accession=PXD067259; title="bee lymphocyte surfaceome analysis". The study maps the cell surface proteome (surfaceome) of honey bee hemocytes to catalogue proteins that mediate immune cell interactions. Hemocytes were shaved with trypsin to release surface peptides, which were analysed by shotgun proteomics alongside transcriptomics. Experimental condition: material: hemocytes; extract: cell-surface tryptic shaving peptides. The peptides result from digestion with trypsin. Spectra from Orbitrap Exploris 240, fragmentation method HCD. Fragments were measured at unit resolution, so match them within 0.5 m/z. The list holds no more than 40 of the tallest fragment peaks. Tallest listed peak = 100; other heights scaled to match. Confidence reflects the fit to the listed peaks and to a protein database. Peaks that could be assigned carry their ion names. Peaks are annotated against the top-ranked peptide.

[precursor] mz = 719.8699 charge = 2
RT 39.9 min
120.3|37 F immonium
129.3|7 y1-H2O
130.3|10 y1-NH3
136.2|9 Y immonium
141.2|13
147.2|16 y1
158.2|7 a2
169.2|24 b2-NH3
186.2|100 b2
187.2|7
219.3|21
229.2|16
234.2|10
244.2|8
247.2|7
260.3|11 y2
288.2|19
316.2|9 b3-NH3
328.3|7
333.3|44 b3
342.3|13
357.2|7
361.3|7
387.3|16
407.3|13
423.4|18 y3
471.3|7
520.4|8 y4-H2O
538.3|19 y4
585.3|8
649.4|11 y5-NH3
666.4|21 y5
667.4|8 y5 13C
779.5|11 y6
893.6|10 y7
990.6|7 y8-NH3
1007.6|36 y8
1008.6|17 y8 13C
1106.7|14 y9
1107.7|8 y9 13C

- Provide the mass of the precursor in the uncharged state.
  1437.725 Da. Working: subtract the proton mass 1.00728 from the m/z, then multiply by 2.

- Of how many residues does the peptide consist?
  Peptide length = 12 residues.

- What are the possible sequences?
  ANFVNNIQDYIK [99%]

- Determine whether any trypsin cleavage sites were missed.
  No.

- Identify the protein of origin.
  Apolipophorin-III-like protein (A4, A0A8U1C068), residues 74 to 85; the same sequence is also encoded elsewhere (other genes: 1).

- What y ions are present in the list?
  y1, y2, y3, y4, y5, y6, y7, y8 and y9.

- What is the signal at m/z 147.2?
  That peak, m/z 147.2, is y1: the last residue (K), charge 1+.